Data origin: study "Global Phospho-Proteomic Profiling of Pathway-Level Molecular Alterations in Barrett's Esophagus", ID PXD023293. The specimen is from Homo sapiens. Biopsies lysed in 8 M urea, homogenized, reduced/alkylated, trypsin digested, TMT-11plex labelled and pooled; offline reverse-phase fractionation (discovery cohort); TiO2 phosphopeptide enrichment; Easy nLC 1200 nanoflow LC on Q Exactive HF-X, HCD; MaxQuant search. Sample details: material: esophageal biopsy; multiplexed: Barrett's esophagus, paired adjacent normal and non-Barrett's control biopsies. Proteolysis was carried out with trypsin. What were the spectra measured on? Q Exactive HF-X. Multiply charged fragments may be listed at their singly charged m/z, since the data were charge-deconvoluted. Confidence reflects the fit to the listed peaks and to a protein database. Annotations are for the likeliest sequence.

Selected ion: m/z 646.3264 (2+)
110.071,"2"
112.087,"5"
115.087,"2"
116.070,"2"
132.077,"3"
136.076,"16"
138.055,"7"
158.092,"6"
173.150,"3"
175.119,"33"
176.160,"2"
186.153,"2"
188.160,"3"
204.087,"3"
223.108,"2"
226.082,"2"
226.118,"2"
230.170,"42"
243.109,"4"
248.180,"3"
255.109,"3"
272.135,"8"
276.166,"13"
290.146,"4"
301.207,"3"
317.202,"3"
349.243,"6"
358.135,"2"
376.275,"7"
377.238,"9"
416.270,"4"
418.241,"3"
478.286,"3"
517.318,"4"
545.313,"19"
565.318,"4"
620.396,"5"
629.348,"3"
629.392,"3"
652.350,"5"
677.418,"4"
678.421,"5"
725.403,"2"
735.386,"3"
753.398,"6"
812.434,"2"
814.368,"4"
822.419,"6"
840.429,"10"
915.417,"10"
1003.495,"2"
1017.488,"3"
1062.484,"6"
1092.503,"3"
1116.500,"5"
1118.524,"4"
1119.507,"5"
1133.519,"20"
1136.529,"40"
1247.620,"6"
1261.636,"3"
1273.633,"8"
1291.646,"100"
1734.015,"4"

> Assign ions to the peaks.
imm R-NH3	112.087
imm Y	136.076
y(1)-NH3	158.092
y(1)	175.119
cleaved tag	230.170
y(2)-NH3	272.135
a(1)	349.243
b(1)	377.238
b(2)	478.286
b(3)	565.318
b(4)	652.350
a(5)	725.403
b(5)-H2O	735.386
b(5)	753.398
a(6)	812.434
y(7)	814.368
b(6)-H2O	822.419
b(6)	840.429
y(8)	915.417
b(7)	1003.495
precursor	1291.646

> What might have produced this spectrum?
[+229.1629]-FTSSTSYNR
Confidence: 99%

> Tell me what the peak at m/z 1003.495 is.
The peak at m/z 1003.495 is b(7): the first 7 residues (FTSSTSY), charge 1+.

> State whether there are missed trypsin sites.
No.

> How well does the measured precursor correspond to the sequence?
The m/z calculates to 646.3276, so the error is -1.9 ppm.

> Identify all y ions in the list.
y1, y7 and y8.